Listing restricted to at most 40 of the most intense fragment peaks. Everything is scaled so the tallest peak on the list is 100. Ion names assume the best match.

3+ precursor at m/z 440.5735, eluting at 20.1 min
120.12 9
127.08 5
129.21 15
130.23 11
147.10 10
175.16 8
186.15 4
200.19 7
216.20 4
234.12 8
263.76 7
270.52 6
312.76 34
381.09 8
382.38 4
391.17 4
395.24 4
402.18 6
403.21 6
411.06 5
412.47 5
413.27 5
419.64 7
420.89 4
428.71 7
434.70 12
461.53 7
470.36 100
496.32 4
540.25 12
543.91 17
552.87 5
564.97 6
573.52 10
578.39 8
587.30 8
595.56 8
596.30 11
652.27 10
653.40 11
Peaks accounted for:
120.12 immonium F
147.10 y1
216.20 y2-H2O
234.12 y2
312.76 b5++
381.09 y3
395.24 b3-NH3
434.70 p-H2O+++
470.36 b8++
496.32 y4
543.91 b9++
587.30 b10++
Assignment: VRRPDTVDFSK, probability 0.99
Chemical formula: C57H94N18O18
Calculated mass: 1318.6993 Da
Matched intensity: 52%
Bonds covered: 5 of 10
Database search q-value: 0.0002
Species: Methylorubrum extorquens
Measured neutral mass: 1318.699 Da

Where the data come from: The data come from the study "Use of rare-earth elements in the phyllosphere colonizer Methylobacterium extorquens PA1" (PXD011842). The material is from Methylorubrum extorquens PA1. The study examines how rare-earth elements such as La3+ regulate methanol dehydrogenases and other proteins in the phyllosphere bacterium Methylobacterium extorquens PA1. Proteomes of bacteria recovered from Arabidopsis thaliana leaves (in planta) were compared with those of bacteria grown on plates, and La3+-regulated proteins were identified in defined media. Sample conditions: strain: PA1; material: bacterial cells. Digestion: trypsin. How were the spectra acquired? On Orbitrap Fusion, using HCD. Fragment tolerance: 0.5 m/z.